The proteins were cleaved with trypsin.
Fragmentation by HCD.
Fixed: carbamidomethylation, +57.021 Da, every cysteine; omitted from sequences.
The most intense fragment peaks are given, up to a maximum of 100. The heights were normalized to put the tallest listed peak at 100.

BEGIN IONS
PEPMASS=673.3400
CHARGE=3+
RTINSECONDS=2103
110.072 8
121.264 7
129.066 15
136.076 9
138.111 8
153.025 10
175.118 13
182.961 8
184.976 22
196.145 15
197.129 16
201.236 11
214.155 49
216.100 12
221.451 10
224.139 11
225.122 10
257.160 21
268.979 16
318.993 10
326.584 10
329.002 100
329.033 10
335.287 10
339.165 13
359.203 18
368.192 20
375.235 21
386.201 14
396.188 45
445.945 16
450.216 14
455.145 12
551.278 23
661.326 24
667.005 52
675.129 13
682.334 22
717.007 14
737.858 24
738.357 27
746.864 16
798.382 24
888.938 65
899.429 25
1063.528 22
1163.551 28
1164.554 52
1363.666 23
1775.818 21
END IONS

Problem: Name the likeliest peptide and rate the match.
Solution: QIGGGIQ(deam)SITYTHNGDISR [0.90] or QIGGGIQSITYTHNGDISR with an M+1 precursor [0.10]

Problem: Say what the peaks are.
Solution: 888.94: y17^2, 214.16: a2, 396.19: b5-NH3, 1163.55: y10, 738.36: y13-H2O^2 iso1, 899.43: y8, 737.86: y13-H2O^2, 661.33: y6, 798.38: y7, 1363.67: y12, 682.33: y12^2, 375.24: y3, 746.86: y13^2, 450.22: y8^2, 339.17: b4-NH3, 175.12: y1, 224.14: b2-H2O, 225.12: b2-NH3, 136.08: imm(Y), 110.07: imm(H)